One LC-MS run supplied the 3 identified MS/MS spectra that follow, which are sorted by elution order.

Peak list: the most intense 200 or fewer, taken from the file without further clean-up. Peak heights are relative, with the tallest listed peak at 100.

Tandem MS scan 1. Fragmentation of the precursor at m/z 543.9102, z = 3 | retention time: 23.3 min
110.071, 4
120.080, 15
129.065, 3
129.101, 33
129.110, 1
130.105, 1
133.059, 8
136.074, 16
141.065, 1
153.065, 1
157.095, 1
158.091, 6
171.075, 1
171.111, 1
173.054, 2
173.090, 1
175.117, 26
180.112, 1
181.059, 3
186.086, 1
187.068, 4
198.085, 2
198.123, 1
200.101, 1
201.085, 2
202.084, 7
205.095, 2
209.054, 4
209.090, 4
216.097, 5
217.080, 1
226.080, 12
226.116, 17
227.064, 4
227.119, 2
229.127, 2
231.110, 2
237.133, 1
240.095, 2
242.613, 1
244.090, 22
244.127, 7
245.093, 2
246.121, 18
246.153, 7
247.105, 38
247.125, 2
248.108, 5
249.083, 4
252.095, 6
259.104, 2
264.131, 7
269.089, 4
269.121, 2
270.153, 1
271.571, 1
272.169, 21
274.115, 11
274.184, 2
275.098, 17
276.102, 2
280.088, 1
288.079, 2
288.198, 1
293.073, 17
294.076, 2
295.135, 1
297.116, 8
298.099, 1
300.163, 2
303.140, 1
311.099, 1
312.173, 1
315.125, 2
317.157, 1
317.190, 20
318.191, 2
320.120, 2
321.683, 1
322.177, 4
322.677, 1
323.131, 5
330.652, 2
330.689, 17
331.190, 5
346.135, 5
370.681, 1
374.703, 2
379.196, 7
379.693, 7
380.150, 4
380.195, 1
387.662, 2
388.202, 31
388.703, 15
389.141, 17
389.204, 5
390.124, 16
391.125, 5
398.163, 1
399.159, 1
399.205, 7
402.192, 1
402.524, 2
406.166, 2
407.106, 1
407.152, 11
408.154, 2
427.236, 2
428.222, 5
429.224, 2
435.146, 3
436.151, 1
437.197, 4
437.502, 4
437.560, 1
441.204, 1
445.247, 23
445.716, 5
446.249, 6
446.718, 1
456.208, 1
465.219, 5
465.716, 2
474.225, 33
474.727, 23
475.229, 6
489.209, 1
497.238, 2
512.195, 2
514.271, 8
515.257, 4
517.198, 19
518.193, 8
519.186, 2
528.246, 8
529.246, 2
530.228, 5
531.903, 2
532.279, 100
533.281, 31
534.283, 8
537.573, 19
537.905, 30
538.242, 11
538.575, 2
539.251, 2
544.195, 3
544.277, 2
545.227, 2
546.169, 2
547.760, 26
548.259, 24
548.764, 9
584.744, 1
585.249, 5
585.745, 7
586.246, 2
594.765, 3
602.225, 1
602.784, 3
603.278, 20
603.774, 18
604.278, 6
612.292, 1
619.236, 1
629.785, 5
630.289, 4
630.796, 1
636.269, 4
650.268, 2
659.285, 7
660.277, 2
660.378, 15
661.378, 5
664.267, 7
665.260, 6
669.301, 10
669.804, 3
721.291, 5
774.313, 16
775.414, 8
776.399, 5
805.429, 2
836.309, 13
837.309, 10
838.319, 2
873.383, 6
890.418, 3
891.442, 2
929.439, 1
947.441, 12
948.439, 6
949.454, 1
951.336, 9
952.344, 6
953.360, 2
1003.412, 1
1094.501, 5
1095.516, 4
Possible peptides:
- QYDQFGDDKSQAAR at M+1, highly likely
Theoretical neutral mass: 1627.7227 Da
Identified fragments:
m/z 120.080: immonium F
m/z 136.074: immonium Y
m/z 158.091: y1-NH3
m/z 173.054: GD internal
m/z 175.117: y1
m/z 198.085: SQ-H2O internal
m/z 200.101: QA internal
m/z 205.095: FG internal
m/z 216.097: SQ internal
m/z 229.127: y2-NH3
m/z 244.090: DQ internal
m/z 244.127: DK internal
m/z 245.093: DQ internal isotope
m/z 246.153: y2
m/z 264.131: a2
m/z 274.115: b2-H2O
m/z 275.098: b2-NH3
m/z 276.102: b2-NH3 isotope
m/z 288.079: GDD internal
m/z 300.163: y3-NH3
m/z 317.190: y3
m/z 318.191: y3 isotope
m/z 320.120: FGD internal
m/z 321.683: y6-H2O++
m/z 322.177: y6-NH3++
m/z 322.677: y6-NH3++ isotope
m/z 330.689: y6++
m/z 331.190: y6++ isotope
m/z 379.196: y7-H2O++
m/z 379.693: y7-NH3++
m/z 380.195: y7-NH3++ isotope
m/z 388.202: y7++
m/z 388.703: y7++ isotope
m/z 389.141: b3-H2O
m/z 389.204: y7++ 2nd isotope
m/z 390.124: b3-NH3
m/z 391.125: b3-NH3 isotope
m/z 407.152: b3
m/z 408.154: b3 isotope
m/z 427.236: y4-H2O
m/z 428.222: y4-NH3
m/z 429.224: y4-NH3 isotope
m/z 435.146: FGDD internal
m/z 436.151: FGDD internal isotope
m/z 445.247: y4
m/z 445.716: y8++
m/z 446.249: y4 isotope
m/z 465.219: y9-H2O++
m/z 465.716: y9-H2O++ isotope
m/z 474.225: y9++
m/z 474.727: y9++ isotope
m/z 475.229: y9++ 2nd isotope
m/z 514.271: y5-H2O
m/z 515.257: y5-NH3
m/z 517.198: b4-H2O
m/z 532.279: y5
m/z 533.281: y5 isotope
m/z 534.283: y5 2nd isotope
m/z 537.573: precursor-H2O+++
m/z 537.905: precursor-NH3+++
m/z 538.242: precursor-NH3+++ isotope
m/z 538.575: precursor-NH3+++ 2nd isotope
m/z 547.760: y10++
m/z 548.259: y10++ isotope
m/z 548.764: y10++ 2nd isotope
m/z 602.784: y11-H2O++
m/z 603.278: y11-NH3++
m/z 603.774: y11-NH3++ isotope
m/z 604.278: y11-NH3++ 2nd isotope
m/z 660.378: y6
m/z 661.378: y6 isotope
m/z 664.267: b5-H2O
m/z 669.301: y12++
m/z 669.804: y12++ isotope
m/z 721.291: b6-H2O
m/z 836.309: b7-H2O
m/z 837.309: b7-H2O isotope
m/z 838.319: b7-H2O 2nd isotope
m/z 890.418: y8
m/z 929.439: y9-H2O
m/z 947.441: y9
m/z 948.439: y9 isotope
m/z 951.336: b8-H2O
m/z 952.344: b8-H2O isotope
m/z 1094.501: y10

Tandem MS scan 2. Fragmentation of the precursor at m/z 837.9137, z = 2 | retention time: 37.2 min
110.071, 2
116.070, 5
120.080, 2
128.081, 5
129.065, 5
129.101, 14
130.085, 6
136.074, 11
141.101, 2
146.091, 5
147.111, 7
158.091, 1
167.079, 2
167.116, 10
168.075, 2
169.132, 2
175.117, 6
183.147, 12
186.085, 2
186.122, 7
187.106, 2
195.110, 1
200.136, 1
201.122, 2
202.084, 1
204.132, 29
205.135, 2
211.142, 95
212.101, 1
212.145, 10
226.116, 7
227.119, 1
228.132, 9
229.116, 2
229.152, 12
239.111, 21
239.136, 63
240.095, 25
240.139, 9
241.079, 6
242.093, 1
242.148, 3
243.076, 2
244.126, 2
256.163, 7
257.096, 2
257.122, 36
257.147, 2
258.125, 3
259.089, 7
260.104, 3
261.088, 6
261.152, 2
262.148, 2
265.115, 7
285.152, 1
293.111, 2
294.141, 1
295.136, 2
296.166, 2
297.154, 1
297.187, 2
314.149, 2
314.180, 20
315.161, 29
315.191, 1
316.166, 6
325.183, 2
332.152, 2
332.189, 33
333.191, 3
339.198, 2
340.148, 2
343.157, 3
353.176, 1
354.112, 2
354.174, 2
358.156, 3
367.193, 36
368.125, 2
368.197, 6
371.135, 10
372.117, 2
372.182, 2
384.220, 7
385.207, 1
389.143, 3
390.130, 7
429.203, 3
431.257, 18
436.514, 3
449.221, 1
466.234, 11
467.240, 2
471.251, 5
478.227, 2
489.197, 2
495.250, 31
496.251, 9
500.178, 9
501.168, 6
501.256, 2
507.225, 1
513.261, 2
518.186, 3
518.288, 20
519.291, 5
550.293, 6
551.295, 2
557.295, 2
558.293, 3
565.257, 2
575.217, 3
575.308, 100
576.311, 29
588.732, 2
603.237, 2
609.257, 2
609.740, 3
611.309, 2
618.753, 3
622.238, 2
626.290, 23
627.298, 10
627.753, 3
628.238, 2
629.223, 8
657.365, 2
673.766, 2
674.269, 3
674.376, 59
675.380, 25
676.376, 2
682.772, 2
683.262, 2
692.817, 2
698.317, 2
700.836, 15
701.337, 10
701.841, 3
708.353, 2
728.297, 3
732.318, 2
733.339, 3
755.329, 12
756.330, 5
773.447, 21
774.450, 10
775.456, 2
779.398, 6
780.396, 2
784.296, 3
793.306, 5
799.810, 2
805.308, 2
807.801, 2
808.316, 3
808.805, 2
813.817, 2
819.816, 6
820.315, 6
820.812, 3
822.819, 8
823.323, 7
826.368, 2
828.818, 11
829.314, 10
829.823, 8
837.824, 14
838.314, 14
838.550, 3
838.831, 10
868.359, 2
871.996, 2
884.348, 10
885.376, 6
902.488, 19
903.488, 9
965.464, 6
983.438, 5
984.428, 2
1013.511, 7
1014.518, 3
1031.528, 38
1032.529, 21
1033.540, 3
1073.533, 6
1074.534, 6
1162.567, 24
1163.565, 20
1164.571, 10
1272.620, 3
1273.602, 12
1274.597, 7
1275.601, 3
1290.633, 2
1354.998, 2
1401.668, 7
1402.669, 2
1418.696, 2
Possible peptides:
- (ac)-TLQQMEEVVGSVQGK, almost certain
Theoretical neutral mass: 1673.8294 Da
Identified fragments:
m/z 116.070: a1
m/z 129.101: y1-H2O
m/z 130.085: y1-NH3
m/z 147.111: y1
m/z 158.091: QG-CO internal
m/z 186.085: QG internal
m/z 186.122: y2-H2O
m/z 187.106: y2-NH3
m/z 200.136: VQ-CO internal
m/z 201.122: EV-CO internal
m/z 204.132: y2
m/z 205.135: y2 isotope
m/z 226.116: VGS-H2O internal
m/z 227.119: VGS-H2O internal isotope
m/z 228.132: VQ internal
m/z 229.116: EV internal
m/z 229.152: a2
m/z 239.136: b2-H2O
m/z 240.139: b2-H2O isotope
m/z 241.079: EE-H2O internal
m/z 242.148: LQ internal
m/z 243.076: ME-H2O internal
m/z 244.126: VGS internal
m/z 256.163: VVG internal
m/z 257.122: QQ internal
m/z 257.147: b2
m/z 258.125: QQ internal isotope
m/z 259.089: EE internal
m/z 260.104: QM internal
m/z 261.088: ME internal
m/z 285.152: VQG internal
m/z 314.180: y3-H2O
m/z 315.161: y3-NH3
m/z 316.166: y3-NH3 isotope
m/z 332.189: y3
m/z 333.191: y3 isotope
m/z 340.148: EEV-H2O internal
m/z 358.156: EEV internal
m/z 367.193: b3-H2O
m/z 368.197: b3-H2O isotope
m/z 371.135: QME-H2O internal
m/z 372.117: MEE-H2O internal
m/z 372.182: GSVQ internal
m/z 385.207: b3
m/z 389.143: QME internal
m/z 390.130: MEE internal
m/z 431.257: y4
m/z 489.197: MEEV internal
m/z 495.250: b4-H2O
m/z 496.251: b4-H2O isotope
m/z 513.261: b4
m/z 518.186: QMEE internal
m/z 518.288: y5
m/z 519.291: y5 isotope
m/z 557.295: y6-H2O
m/z 575.308: y6
m/z 576.311: y6 isotope
m/z 626.290: b5-H2O
m/z 627.298: b5-H2O isotope
m/z 674.376: y7
m/z 675.380: y7 isotope
m/z 700.836: y13-H2O++
m/z 701.337: y13-H2O++ isotope
m/z 701.841: y13-H2O++ 2nd isotope
m/z 755.329: b6-H2O
m/z 756.330: b6-H2O isotope
m/z 773.447: y8
m/z 774.450: y8 isotope
m/z 775.456: y8 2nd isotope
m/z 902.488: y9
m/z 903.488: y9 isotope
m/z 983.438: b8-H2O
m/z 984.428: b8-NH3
m/z 1013.511: y10-H2O
m/z 1014.518: y10-H2O isotope
m/z 1031.528: y10
m/z 1032.529: y10 isotope
m/z 1033.540: y10 2nd isotope
m/z 1162.567: y11
m/z 1163.565: y11 isotope
m/z 1164.571: y11 2nd isotope
m/z 1272.620: y12-H2O
m/z 1273.602: y12-NH3
m/z 1274.597: y12-NH3 isotope
m/z 1275.601: y12-NH3 2nd isotope
m/z 1290.633: y12

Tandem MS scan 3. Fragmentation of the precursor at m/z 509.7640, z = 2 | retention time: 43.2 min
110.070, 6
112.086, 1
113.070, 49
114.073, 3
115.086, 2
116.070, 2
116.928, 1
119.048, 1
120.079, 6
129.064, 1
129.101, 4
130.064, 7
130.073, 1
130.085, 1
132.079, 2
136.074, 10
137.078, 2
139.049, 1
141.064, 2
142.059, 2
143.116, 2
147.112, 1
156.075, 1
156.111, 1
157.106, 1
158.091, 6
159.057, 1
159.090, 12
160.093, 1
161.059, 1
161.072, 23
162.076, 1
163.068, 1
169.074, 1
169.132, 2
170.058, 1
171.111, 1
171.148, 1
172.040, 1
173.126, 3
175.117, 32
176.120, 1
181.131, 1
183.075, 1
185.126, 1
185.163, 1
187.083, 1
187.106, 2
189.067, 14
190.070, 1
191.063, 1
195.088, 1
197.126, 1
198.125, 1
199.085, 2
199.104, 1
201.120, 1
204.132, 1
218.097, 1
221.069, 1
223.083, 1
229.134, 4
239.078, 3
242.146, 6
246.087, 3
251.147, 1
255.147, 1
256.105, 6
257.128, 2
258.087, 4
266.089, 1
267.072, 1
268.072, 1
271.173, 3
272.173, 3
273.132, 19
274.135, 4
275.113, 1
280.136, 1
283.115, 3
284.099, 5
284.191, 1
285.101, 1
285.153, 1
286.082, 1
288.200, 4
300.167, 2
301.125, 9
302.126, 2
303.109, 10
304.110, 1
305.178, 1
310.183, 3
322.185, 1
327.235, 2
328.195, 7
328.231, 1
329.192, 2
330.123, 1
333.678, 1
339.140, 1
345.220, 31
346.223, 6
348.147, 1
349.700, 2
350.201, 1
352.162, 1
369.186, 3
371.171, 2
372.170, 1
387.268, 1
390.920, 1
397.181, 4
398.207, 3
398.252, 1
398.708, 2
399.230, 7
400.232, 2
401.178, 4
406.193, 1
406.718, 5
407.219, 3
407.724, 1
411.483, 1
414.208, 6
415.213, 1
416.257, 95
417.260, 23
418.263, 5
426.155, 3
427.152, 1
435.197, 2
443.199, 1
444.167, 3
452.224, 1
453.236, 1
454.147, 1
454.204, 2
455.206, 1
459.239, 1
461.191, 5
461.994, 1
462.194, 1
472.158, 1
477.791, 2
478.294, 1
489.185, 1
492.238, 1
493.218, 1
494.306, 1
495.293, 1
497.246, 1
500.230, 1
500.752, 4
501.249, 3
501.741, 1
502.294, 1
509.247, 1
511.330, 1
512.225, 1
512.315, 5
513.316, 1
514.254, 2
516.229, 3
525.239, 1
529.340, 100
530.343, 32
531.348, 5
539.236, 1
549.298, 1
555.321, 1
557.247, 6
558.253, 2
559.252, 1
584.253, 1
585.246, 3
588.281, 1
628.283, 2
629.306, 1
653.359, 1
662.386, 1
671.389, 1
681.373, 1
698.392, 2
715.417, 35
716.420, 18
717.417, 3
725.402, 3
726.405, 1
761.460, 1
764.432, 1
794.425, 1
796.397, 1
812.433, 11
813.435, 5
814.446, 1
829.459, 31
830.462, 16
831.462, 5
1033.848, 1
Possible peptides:
- GMNWLAGLR at M+1, highly likely
Theoretical neutral mass: 1016.5226 Da
Identified fragments:
m/z 112.086: immonium R-NH3
m/z 129.064: AG internal
m/z 143.116: GL-CO internal
m/z 157.106: y1-H2O
m/z 158.091: y1-NH3
m/z 159.090: immonium W
m/z 160.093: immonium W isotope
m/z 161.072: a2
m/z 162.076: a2 isotope
m/z 171.111: GL internal
m/z 175.117: y1
m/z 176.120: y1 isotope
m/z 185.126: LA internal
m/z 189.067: b2
m/z 190.070: b2 isotope
m/z 242.146: LAG internal
m/z 246.087: MN internal
m/z 271.173: y2-NH3
m/z 272.173: WL-CO internal
m/z 273.132: NW-CO internal
m/z 274.135: NW-CO internal isotope
m/z 275.113: a3
m/z 286.082: b3-NH3
m/z 288.200: y2
m/z 300.167: WL internal
m/z 301.125: NW internal
m/z 302.126: NW internal isotope
m/z 303.109: b3
m/z 304.110: b3 isotope
m/z 328.195: y3-NH3
m/z 345.220: y3
m/z 346.223: y3 isotope
m/z 349.700: y6-NH3++
m/z 350.201: y6-NH3++ isotope
m/z 399.230: y4-NH3
m/z 400.232: y4-NH3 isotope
m/z 406.718: y7-NH3++
m/z 407.219: y7-NH3++ isotope
m/z 407.724: y7-NH3++ 2nd isotope
m/z 414.208: NWL internal
m/z 415.213: NWL internal isotope
m/z 416.257: y4
m/z 417.260: y4 isotope
m/z 418.263: y4 2nd isotope
m/z 461.191: a4
m/z 462.194: a4 isotope
m/z 472.158: b4-NH3
m/z 489.185: b4
m/z 500.752: precursor-NH3++
m/z 501.249: precursor-NH3++ isotope
m/z 512.315: y5-NH3
m/z 513.316: y5-NH3 isotope
m/z 529.340: y5
m/z 530.343: y5 isotope
m/z 531.348: y5 2nd isotope
m/z 584.253: b5-H2O
m/z 585.246: b5-NH3
m/z 698.392: y6-NH3
m/z 715.417: y6
m/z 716.420: y6 isotope
m/z 717.417: y6 2nd isotope
m/z 812.433: y7-NH3
m/z 813.435: y7-NH3 isotope
m/z 829.459: y7
m/z 830.462: y7 isotope
m/z 831.462: y7 2nd isotope

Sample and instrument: Taxonomy: Homo sapiens. Digest: trypsin. Fragmentation was carried out by HCD.